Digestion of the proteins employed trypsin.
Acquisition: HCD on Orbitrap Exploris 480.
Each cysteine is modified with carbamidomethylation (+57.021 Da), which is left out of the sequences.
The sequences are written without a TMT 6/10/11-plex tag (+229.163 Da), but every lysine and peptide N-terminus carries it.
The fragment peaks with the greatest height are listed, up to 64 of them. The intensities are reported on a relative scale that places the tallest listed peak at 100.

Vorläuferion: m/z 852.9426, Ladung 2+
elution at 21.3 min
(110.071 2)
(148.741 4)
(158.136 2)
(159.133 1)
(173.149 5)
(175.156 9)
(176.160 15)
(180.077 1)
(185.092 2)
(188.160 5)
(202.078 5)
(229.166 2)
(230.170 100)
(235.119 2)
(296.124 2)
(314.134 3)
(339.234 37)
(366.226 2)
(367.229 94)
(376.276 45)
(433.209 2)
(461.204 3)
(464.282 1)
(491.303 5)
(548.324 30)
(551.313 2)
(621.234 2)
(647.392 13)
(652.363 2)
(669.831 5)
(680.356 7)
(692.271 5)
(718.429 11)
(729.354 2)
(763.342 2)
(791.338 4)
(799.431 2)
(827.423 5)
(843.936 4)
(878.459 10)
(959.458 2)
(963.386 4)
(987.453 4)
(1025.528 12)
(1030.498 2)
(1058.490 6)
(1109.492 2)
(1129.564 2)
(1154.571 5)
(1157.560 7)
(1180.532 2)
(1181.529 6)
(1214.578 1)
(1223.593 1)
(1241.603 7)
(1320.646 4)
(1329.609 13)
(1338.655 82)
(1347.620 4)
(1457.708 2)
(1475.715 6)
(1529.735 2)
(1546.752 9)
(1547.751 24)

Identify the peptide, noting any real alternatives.
HPSEFCAVGDK
Reliability: firm, 99%
Runners-up: none in contention

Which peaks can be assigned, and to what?
  376.276 y1
  491.303 y2
  548.324 y3
  647.392 y4
  718.429 y5
  878.459 y6
  1025.528 y7
  1154.571 y8
  1241.603 y9
  1338.655 y10
  669.831 y10(2+)
  367.229 b1
  464.282 b2
  551.313 b3
  680.356 b4
  827.423 b5
  987.453 b6
  1058.490 b7
  1157.560 b8
  1214.578 b9
  1329.609 b10
  1223.593 y9-18
  1320.646 y10-18
  339.234 a1
  652.363 a4
  799.431 a5
  959.458 a6
  1030.498 a7
  1129.564 a8
  843.936 prec-18(2+)
  185.092 internal PS
  296.124 internal PSE-18
  314.134 internal PSE
  461.204 internal PSEF
  621.234 internal PSEFC
  692.271 internal PSEFCA
  110.071 immonium H
  230.170 tag ion

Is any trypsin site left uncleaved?
It has none.

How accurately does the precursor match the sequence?
The calculated value is m/z 852.9426, and the resulting error is 0.0 ppm.

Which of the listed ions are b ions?
b1, b2, b3, b4, b5, b6, b7, b8, b9 and b10.

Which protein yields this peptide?
Small ribosomal subunit protein bS1 (EG352_22115, A0A1Z3VXW2, Chryseobacterium indologenes), residues 435 to 445 (shared; other genes: 3).